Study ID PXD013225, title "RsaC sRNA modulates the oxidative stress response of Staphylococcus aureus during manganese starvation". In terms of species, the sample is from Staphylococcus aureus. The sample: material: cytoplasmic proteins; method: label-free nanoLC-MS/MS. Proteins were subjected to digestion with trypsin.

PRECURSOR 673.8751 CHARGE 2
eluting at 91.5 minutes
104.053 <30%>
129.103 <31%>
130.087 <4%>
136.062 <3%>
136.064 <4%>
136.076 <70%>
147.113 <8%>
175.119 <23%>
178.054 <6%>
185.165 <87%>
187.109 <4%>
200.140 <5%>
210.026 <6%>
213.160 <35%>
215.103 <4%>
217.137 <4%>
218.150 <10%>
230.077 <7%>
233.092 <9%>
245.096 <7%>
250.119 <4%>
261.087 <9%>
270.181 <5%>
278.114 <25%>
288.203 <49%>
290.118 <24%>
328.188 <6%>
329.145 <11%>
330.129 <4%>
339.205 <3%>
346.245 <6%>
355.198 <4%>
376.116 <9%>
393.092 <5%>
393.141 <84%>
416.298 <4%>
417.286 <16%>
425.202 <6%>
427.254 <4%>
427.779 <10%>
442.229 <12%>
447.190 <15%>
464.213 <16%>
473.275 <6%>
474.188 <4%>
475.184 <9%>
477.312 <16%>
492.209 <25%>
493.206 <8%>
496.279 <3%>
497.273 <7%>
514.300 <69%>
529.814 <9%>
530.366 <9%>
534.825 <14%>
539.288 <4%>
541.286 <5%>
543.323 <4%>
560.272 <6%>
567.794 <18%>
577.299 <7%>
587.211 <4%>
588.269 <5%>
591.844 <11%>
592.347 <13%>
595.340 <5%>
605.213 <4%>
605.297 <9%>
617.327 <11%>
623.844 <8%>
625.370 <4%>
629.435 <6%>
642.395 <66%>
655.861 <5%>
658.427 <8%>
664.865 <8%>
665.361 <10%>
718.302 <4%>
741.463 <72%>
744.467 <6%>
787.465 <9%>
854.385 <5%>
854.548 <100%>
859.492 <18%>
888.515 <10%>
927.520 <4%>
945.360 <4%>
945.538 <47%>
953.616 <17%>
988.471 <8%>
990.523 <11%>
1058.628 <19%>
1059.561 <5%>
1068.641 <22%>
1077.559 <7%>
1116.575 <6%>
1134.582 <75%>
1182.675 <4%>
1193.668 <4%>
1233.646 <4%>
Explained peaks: y1+ +K (147.113), y2+ +A (218.150), y3+ +K (346.245), y4+ +A (417.286), y5+ +I (530.366), y6+ +V (629.435), y7+ +D (744.467), y8+ +D (859.492), y9+ +M (990.523), y10+ +S (1077.559), y10++ (539.288), y11+ +G (1134.582), y11++ (567.794), y12+ +V (1233.646), y12++ (617.327), b2+ +LV (213.160), b3+ +G (270.181), b7+ (718.302), y1-H2O+ (129.103), y1-NH3+ (130.087), y2-H2O+ (200.140), y10-H2O+ (1059.561), y11-H2O+ (1116.575), b4-H2O+ (339.205), a2+ (185.165), precursor-H2O++ (664.865), precursor-NH3++ (665.361), DVI internal (328.188), DDV internal (330.129), Imm-M (104.053)
Proposed sequence: LVGSMDDVIAKAK
Confidence: 90%
PTMs: none
Formula: C58H103N15O19S
Error: +6.0 ppm
Explained intensity: 29%
Bond coverage: 12 of 12
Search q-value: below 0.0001
Organism: Staphylococcus aureus
Observed mass: 1345.736 Da
Residues the ladder does not order: none
Likely also present: YNDVLVKPEIR/2 at m/z 673.38, with y1+ (175.119), b2+ (278.114), y2+ (288.203), b3+ (393.141), b4+ (492.209), y4+ (514.300), b5+ (605.297), y5+ (642.395), y6+ (741.463), y7+ (854.548), y8+ (953.616), y9+ (1068.641)